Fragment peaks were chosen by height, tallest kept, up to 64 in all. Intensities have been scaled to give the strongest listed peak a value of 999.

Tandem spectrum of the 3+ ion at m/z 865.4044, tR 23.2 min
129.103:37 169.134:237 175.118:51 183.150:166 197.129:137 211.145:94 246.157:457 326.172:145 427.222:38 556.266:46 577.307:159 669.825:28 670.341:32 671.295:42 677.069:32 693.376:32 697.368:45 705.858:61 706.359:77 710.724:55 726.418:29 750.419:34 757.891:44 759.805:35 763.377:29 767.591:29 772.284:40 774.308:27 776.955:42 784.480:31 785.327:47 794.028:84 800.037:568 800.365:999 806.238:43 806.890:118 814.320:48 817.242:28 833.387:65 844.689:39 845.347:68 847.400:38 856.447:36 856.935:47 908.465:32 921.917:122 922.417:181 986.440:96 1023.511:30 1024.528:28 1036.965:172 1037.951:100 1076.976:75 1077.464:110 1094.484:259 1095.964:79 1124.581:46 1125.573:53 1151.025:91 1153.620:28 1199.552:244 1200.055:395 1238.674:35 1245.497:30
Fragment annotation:
| m/z | ion |
|---|---|
| 169.134 | a_2 |
| 175.118 | y_1 |
| 197.129 | b_2 |
| 246.157 | y_2 |
| 326.172 | int. PLD |
| 427.222 | int. PLDT |
| 556.266 | int. PLDTE |
| 577.307 | y_12(2+) |
| 670.341 | y_14(2+) |
| 671.295 | int. PLDTED |
| 697.368 | y_7 |
| 705.858 | y_15(2+) |
| 706.359 | y_15(2+) iso1 |
| 763.377 | y_16(2+) |
| 800.037 | y_24(3+) |
| 800.365 | y_24(3+) iso1 |
| 806.890 | y_17(2+) |
| 921.917 | y_19(2+) |
| 922.417 | y_19(2+) iso1 |
| 986.440 | y_20(2+) |
| 1036.965 | y_21(2+) |
| 1094.484 | y_22(2+) |
| 1151.025 | y_23(2+) |
| 1153.620 | y_12 |
| 1199.552 | y_24(2+) |
| 1200.055 | y_24(2+) iso1 |
Peptide: PVPLDTEDDSDAADGTAARPAAPDAR (confidence 0.99)
PTMs: none
Chemical formula: C106H168N32O44
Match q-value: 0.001
Peptide ends: one end was not made by the enzyme
Residues whose order the peaks leave open: P1-V2, A13-D14, G15-R19, P20-D24

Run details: Digestion of the proteins employed trypsin. Fragmentation by HCD; spectra measured on LTQ Orbitrap Elite.